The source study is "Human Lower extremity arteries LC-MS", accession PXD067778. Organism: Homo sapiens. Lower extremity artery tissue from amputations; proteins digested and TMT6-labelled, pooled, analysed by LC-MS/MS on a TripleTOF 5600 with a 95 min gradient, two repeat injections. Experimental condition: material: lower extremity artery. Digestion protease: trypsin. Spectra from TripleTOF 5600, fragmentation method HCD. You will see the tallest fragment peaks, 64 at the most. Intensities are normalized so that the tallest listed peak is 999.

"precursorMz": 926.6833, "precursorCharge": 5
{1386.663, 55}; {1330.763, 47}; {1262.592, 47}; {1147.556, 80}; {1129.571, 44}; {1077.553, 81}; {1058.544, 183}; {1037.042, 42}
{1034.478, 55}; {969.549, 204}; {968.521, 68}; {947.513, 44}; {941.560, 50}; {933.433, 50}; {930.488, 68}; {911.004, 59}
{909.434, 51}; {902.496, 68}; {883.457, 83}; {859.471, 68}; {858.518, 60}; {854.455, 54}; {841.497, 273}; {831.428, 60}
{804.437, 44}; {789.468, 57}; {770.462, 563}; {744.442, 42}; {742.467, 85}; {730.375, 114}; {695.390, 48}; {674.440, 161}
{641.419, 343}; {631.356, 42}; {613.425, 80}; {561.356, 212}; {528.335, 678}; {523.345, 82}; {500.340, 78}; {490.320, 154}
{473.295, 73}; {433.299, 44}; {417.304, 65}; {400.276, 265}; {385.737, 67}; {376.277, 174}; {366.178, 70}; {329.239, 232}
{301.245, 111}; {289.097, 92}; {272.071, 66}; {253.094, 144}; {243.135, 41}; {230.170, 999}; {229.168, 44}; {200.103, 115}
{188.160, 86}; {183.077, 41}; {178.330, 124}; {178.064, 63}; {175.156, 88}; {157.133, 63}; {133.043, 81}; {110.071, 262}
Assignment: (tmt)-VAQLEAQC(cam)QEPC(cam)K(tmt)DTVQIHDITGK(tmt)DC(cam)QDIANK(tmt)
Probability correct: 99%
Modifications: a TMT 6/10/11-plex tag on the N-terminus, carbamidomethylation on C8, carbamidomethylation on C12, a TMT 6/10/11-plex tag on K13, a TMT 6/10/11-plex tag on K24, carbamidomethylation on C26 and a TMT 6/10/11-plex tag on K32; Elemental formula: C184[13C]16H330N50[15N]4O64S3; Calculated mass: 4628.3808 Da; Share of listed intensity explained: 79%; Bonds covered: 18 of 31; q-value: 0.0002; Protein: Fibrinogen gamma chain (FGG, P02679); Location: 154-185; Organism: Homo sapiens; Neutral mass: 4628.380 Da
Fragment matches:
{1386.663, 55} = ?; {1330.763, 47} = ?; {1262.592, 47} = ?; {1147.556, 80} = ?; {1129.571, 44} = ?; {1077.553, 81} = y7; {1058.544, 183} = b14++; {1037.042, 42} = y14++
{1034.478, 55} = ?; {969.549, 204} = b7; {968.521, 68} = y13++; {947.513, 44} = ?; {941.560, 50} = a7; {933.433, 50} = ?; {930.488, 68} = internal-PC(cam)K(tmt)DTV; {911.004, 59} = y12++
{909.434, 51} = ?; {902.496, 68} = y12-NH3++; {883.457, 83} = ?; {859.471, 68} = ?; {858.518, 60} = ?; {854.455, 54} = y11++; {841.497, 273} = b6; {831.428, 60} = internal-PC(cam)K(tmt)DT
{804.437, 44} = ?; {789.468, 57} = y5; {770.462, 563} = b5; {744.442, 42} = ?; {742.467, 85} = a5; {730.375, 114} = internal-PC(cam)K(tmt)D; {695.390, 48} = ?; {674.440, 161} = y4
{641.419, 343} = b4; {631.356, 42} = ?; {613.425, 80} = a4; {561.356, 212} = y3; {528.335, 678} = b3; {523.345, 82} = ?; {500.340, 78} = a3; {490.320, 154} = y2
{473.295, 73} = y2-NH3; {433.299, 44} = ?; {417.304, 65} = ?; {400.276, 265} = b2; {385.737, 67} = ?; {376.277, 174} = y1; {366.178, 70} = internal-IHD; {329.239, 232} = b1
{301.245, 111} = a1; {289.097, 92} = internal-QC(cam); {272.071, 66} = ?; {253.094, 144} = internal-HD; {243.135, 41} = internal-LE; {230.170, 999} = intact tag; {229.168, 44} = ?; {200.103, 115} = internal-AQ
{188.160, 86} = ?; {183.077, 41} = ?; {178.330, 124} = ?; {178.064, 63} = ?; {175.156, 88} = ?; {157.133, 63} = ?; {133.043, 81} = C(cam) immonium; {110.071, 262} = H immonium